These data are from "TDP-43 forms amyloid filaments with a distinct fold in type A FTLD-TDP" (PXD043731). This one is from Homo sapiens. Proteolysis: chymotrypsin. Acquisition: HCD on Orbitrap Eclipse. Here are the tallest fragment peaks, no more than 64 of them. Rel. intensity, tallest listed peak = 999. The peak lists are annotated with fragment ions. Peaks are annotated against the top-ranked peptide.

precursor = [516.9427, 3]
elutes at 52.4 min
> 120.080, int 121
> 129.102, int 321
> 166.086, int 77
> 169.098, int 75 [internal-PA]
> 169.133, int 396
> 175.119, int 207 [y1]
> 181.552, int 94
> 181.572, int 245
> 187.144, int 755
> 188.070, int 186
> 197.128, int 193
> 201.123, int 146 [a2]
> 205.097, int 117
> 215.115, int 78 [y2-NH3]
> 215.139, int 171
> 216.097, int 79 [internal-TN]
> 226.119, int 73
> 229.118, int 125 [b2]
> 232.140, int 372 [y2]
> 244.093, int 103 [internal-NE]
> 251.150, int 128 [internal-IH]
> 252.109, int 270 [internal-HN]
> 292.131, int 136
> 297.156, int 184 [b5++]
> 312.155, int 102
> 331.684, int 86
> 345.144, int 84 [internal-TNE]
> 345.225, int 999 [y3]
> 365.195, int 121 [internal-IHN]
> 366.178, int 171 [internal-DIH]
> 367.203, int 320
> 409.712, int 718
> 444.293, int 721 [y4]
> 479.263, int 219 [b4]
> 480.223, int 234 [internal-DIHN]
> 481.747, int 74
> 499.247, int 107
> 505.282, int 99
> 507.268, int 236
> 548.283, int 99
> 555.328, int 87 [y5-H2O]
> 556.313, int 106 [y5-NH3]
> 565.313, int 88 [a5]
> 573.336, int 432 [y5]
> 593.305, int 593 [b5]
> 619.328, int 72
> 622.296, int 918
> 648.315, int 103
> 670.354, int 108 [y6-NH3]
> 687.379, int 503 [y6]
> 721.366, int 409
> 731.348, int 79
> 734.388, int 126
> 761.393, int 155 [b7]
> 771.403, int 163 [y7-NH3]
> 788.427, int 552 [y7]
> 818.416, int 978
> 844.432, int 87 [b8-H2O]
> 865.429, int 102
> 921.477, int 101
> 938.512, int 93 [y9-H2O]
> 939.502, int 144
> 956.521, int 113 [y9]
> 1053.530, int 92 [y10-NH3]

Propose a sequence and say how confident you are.
IDIHNPATNEVIGR
Confidence: 99%

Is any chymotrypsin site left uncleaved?
No missed cleavages.